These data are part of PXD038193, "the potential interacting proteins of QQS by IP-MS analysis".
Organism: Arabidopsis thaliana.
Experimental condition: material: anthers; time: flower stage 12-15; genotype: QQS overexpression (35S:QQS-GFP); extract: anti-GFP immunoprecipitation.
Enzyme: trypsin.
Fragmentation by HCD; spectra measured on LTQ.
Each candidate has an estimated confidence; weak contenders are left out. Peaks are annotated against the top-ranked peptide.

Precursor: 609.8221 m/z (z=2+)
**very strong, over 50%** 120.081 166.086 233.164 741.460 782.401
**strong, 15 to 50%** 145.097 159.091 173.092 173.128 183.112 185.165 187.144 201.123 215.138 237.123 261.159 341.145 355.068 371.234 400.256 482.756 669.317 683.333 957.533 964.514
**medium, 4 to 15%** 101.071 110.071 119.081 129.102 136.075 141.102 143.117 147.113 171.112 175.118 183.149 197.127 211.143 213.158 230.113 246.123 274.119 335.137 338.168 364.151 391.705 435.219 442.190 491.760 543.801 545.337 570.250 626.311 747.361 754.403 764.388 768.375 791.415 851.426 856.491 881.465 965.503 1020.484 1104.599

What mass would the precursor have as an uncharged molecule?
Neutral mass = 2 × (m/z − 1.00728) = 1217.630 Da.

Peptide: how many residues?
13 residues.

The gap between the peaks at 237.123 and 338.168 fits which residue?
Delta = 101.045; match: threonine (T) (residue mass 101.048).

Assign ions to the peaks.
120.081 imm(F), 166.086 y1, 183.149 a2, 211.143 b2, 230.113 internal-TAG, 237.123 y2, 338.168 y3, 341.145 internal-PAGD, 442.190 internal-PAGDT, 626.311 b7, 683.333 b8, 754.403 a9, 764.388 b9-H2O, 782.401 b9, 881.465 b10, 964.514 b11-H2O

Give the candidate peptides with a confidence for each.
LPAGDTAGVVTAF (prob. 0.99)